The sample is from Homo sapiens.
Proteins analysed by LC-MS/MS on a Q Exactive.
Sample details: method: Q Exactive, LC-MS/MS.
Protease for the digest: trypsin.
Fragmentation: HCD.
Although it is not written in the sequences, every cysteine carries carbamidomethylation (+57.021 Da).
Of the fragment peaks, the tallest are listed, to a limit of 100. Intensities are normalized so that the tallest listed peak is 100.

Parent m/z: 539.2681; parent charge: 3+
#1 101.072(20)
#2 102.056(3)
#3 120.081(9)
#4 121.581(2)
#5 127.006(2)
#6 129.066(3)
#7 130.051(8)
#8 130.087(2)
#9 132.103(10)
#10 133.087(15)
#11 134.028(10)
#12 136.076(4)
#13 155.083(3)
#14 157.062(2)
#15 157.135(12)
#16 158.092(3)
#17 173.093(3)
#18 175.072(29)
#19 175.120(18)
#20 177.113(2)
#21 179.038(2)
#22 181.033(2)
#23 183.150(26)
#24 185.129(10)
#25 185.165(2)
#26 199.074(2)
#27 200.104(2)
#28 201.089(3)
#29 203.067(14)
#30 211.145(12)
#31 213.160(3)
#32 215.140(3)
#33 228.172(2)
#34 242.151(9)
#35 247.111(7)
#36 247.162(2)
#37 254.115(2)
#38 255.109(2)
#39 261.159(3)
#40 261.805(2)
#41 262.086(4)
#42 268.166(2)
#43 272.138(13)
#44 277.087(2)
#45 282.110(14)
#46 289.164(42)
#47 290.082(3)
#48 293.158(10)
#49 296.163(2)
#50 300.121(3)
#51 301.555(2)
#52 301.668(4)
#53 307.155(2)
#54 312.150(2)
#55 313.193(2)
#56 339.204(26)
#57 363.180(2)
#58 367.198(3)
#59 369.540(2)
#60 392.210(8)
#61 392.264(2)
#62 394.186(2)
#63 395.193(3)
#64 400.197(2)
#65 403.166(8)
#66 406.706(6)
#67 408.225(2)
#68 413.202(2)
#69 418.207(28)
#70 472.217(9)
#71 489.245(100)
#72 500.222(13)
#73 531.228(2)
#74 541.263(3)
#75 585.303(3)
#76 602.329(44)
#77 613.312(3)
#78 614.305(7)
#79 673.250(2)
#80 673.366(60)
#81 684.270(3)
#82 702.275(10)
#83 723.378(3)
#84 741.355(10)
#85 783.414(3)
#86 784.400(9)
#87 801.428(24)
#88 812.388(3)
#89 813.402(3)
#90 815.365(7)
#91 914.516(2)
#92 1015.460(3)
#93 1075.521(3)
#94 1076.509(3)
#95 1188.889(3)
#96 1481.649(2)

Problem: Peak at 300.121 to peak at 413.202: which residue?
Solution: The difference is 113.081, which corresponds to leucine or isoleucine (L/I), residue mass 113.084.

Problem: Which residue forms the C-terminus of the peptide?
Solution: Arginine, symbol R.

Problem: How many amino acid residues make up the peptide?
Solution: Residues: 14.

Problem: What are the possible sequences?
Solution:
1) DSPIQ(+0.98)CIQAIAENR (confident, 99%)

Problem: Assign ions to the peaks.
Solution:
101.072,Q immonium
102.056,E immonium
157.135,internal AI-28
158.092,y1-17
173.093,internal AE-28
175.072,a2
175.120,y1
183.150,internal PI-28
185.129,internal AI
200.104,internal QA
201.089,internal AE
203.067,b2
211.145,internal PI
242.151,internal IQ
262.086,internal Q(+0.98)C-28
272.138,y2-17
282.110,b3-18
289.164,y2
290.082,internal Q(+0.98)C
293.158,y5-17^2+
300.121,b3
301.668,y5^2+
392.210,y7-18^2+
395.193,b4-18
400.197,y3-18
403.166,internal IQ(+0.98)C
413.202,b4
418.207,y3
472.217,y4-17
489.245,y4
500.222,internal PIQ(+0.98)C
531.228,internal Q(+0.98)CIQ
585.303,y5-17
602.329,y5
673.366,y6
684.270,b6-18
702.275,b6
783.414,y7-18
784.400,y7-17
801.428,y7
815.365,b7
914.516,y8

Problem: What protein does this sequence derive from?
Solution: Lactotransferrin (LTF, P02788), residues 59 to 72.

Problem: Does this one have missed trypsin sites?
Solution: No missed cleavages.

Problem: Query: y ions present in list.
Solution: y1, y2, y3, y4, y5, y6, y7 and y8.